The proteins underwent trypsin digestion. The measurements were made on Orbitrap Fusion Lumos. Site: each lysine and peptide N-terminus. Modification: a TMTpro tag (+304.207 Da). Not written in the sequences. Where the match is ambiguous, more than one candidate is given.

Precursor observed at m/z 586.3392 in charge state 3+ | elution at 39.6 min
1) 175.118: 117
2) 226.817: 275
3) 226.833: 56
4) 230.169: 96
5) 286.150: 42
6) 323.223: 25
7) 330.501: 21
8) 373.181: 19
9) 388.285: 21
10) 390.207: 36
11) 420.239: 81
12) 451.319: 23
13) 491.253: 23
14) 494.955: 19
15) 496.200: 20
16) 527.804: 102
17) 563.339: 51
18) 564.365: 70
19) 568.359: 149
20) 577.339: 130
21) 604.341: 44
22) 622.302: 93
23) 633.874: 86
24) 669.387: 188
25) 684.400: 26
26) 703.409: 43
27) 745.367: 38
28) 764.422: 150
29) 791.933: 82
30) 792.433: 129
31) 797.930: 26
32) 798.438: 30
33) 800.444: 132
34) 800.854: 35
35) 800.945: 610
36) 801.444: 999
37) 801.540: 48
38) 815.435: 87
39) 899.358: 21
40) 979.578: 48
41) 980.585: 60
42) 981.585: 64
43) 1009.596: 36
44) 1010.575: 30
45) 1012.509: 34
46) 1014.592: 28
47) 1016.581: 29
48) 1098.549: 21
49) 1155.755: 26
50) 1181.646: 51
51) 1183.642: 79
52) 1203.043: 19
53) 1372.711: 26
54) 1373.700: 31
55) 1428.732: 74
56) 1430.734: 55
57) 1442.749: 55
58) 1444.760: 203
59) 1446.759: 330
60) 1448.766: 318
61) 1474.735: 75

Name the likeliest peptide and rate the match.
DSDKVITSQR
Confidence: 0.99

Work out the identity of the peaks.
669.387 is y9++, 568.359 is y7++, 577.339 is b5++, 175.118 is y1, 527.804 is b4++, 622.302 is b3, 633.874 is b6++, 420.239 is b1, 604.341 is y5, 703.409 is y6, 286.150 is y2-NH3, 390.207 is y3, 684.400 is b7++, 491.253 is y4, 373.181 is y3-NH3

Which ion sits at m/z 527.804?
The identity of the m/z 527.804 peak is b4++: the first 4 residues (DSDK), charge 2+.

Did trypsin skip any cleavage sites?
The count is 1, after K4.